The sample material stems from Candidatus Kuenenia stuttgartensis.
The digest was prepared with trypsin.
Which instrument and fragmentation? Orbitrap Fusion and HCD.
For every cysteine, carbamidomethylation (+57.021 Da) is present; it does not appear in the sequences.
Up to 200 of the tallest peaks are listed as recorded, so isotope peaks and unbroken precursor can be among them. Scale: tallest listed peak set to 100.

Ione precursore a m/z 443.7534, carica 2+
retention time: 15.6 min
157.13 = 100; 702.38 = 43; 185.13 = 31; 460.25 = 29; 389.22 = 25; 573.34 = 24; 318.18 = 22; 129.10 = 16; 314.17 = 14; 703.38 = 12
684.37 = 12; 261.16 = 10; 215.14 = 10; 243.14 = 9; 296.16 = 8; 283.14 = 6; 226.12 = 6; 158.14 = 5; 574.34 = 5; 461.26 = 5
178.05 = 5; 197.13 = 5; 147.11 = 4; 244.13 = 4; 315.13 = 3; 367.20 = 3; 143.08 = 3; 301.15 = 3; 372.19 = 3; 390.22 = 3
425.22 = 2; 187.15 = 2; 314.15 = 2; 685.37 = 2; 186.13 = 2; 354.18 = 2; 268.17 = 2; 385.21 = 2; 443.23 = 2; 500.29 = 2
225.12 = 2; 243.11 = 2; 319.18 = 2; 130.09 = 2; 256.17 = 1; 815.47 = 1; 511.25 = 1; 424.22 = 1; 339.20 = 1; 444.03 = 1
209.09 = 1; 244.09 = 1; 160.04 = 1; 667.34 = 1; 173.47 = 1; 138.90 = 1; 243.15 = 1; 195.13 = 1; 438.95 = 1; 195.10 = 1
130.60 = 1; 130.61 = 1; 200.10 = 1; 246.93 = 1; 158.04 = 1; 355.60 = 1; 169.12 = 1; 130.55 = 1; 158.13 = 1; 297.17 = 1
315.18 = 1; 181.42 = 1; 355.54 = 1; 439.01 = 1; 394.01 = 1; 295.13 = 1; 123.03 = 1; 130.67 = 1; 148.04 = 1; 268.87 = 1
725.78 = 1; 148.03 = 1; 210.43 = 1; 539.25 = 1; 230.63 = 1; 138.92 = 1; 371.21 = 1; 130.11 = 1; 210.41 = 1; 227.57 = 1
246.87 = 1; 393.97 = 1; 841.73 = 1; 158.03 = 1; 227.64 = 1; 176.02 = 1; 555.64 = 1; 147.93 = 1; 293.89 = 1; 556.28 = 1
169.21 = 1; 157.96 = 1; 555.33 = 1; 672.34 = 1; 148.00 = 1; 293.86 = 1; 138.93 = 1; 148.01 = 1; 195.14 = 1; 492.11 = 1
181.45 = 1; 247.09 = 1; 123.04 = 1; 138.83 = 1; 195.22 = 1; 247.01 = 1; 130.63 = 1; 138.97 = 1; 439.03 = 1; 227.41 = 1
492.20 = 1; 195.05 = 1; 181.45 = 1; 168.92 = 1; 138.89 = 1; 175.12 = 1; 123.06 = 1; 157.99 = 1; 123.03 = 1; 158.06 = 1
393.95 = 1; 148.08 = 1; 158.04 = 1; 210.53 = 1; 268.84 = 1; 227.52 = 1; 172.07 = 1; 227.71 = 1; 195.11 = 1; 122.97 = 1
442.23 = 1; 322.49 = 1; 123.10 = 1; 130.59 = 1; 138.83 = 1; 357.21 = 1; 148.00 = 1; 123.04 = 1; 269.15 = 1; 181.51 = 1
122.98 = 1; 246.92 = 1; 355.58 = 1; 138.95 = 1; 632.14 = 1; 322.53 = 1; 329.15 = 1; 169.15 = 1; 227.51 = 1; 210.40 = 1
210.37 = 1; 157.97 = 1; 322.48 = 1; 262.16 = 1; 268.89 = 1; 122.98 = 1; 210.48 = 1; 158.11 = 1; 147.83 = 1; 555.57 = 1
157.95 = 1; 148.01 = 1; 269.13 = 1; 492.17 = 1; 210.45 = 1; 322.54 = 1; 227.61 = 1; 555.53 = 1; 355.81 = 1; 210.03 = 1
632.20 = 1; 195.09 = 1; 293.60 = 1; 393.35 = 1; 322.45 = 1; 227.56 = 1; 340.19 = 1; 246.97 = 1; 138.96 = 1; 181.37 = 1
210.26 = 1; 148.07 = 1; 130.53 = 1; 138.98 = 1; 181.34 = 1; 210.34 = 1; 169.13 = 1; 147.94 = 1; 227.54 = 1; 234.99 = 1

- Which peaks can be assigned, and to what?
  147.11: y1 | 261.16: y2 | 318.18: y3 | 389.22: y4 | 195.11: y4^2 | 460.25: y5 | 230.63: y5^2 | 573.34: y6 | 702.38: y7 | 815.47: y8 | 185.13: b2 | 314.17: b3 | 129.10: y1-H2O | 130.09: y1-NH3 | 243.15: y2-H2O | 244.13: y2-NH3 | 301.15: y3-NH3 | 371.21: y4-H2O | 372.19: y4-NH3 | 684.37: y7-H2O | 296.16: b3-H2O | 157.13: a2 | 143.08: internal AA | 172.07: internal GN | 200.10: internal AAG | 215.14: internal IE-CO | 225.12: internal IE-H2O | 243.11: internal AGN | 243.14: internal IE | 256.17: internal LAA | 314.15: internal AAGN | 385.21: internal ELAA | 130.11: y1-H2O M+1 | 186.13: b2 M+1 | 262.16: y2 M+1 | 297.17: b3-H2O M+1 | 315.18: b3 M+1 | 319.18: y3 M+1 | 390.22: y4 M+1 | 461.26: y5 M+1 | 574.34: y6 M+1 | 685.37: y7-H2O M+1 | 703.38: y7 M+1

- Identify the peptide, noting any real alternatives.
  AIELAAGNK
Estimated probability: 99%

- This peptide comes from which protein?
  Putative dTDP-glucose 4,6-dehydratase (spcE, Q1Q652, Kuenenia stuttgartiensis), residues 235 to 243.